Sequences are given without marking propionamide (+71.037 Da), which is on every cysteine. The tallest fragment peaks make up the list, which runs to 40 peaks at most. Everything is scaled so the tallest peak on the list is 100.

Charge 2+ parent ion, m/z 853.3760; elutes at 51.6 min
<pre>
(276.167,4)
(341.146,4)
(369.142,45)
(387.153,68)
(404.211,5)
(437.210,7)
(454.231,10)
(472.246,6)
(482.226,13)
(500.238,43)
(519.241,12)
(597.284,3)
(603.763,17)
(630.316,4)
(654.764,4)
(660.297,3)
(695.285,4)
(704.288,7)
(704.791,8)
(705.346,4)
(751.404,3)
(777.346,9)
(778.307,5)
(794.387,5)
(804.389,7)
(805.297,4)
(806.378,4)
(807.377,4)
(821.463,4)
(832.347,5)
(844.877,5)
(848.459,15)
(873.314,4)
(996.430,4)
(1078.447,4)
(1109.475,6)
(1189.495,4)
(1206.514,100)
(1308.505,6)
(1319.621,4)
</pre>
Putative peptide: EEQIPDGMCIDAEGK
Assignment confidence: probable, 90%
Mods: only the fixed ones | Monoisotopic mass: 1704.7335 Da | Precursor error: +2.3 ppm | Share of listed intensity explained: 73% | Cleavages seen: 6 of 14 | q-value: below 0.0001 | Neutral mass: 1704.737 Da
Interpreted peaks:
| m/z | ion |
|---|---|
| 404.211 | y4+ |
| 519.241 | y5+ |
| 806.378 | y7+ |
| 1109.475 | y10+ |
| 1206.514 | y11+ |
| 603.763 | y11++ |
| 1319.621 | y12+ |
| 660.297 | y12++ |
| 387.153 | b3+ |
| 500.238 | b4+ |
| 597.284 | b5+ |
| 1189.495 | y11-NH3+ |
| 369.142 | b3-H2O+ |
| 482.226 | b4-H2O+ |
| 695.285 | b6-NH3+ |
| 844.877 | parent-NH3++ |
| 454.231 | internal QIPD |

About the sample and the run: The sample was obtained from Homo sapiens. The sample: material: cerebral cortex; clinical group: Alzheimer disease; extract: sarkosyl-insoluble fraction. The digesting enzyme was trypsin. MS/MS acquired on timsTOF Pro.